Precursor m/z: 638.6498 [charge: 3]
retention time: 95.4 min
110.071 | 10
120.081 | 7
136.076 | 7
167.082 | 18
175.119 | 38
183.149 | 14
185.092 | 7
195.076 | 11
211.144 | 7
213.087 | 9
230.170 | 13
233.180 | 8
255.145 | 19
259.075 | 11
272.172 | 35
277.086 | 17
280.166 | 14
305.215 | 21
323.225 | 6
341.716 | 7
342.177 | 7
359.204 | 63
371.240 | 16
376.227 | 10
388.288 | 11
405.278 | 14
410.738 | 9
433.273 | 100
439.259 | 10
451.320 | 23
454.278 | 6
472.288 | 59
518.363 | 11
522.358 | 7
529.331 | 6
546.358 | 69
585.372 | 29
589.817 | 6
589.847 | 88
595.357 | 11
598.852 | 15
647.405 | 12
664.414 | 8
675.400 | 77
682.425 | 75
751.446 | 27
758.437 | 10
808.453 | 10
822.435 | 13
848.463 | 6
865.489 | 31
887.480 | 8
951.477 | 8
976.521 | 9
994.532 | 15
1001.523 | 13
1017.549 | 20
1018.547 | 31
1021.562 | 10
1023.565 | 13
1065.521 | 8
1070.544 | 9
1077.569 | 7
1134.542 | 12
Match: [TMTpro]-QLEM[Oxidation]ENS[Phospho]PLLSPR
Estimated confidence: very high
Elemental formula: C72[13C]7H134N19[15N]2O29PS
Explained intensity: 69%
Bond coverage: 12 of 12
Taxon: Homo sapiens
Neutral mass: 1912.928 Da
Order not fixed by the main ion series: none
Interpreted peaks: 433.27 b1 | 675.40 b3 | 682.43 y6 | 546.36 b2 | 359.20 y3 | 472.29 y4 | 175.12 y1 | 272.17 y2 | 865.49 y8-H3PO4 | 585.37 y5 | 751.45 y7-H3PO4 | 305.22 intact tag | 255.15 y2-NH3 | 167.08 SP-H2O internal | 277.09 EM[Oxidation] internal | 994.53 y9-H3PO4 | 183.15 PL-CO internal | 405.28 a1 | 822.44 b4 | 1001.52 b6-CH4SO | 1134.54 b7-H3PO4 | 647.41 a3 | 518.36 a2 | 259.08 EM[Oxidation]-H2O internal | 758.44 b4-CH4SO | 376.23 y7-H3PO4^2 | 664.41 y6-H2O | 887.48 b5-CH4SO | 1065.52 b6 | 951.48 b5 | 342.18 y3-NH3 | 211.14 PL internal | 185.09 SP internal | 341.72 y6^2 | 454.28 y4-H2O | 529.33 b2-NH3

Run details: The sample was taken from Homo sapiens. Sample details: material: cortical organoids. Proteins were digested with trypsin. The fragmentation method was HCD, and the measurements were made on Orbitrap Fusion Lumos.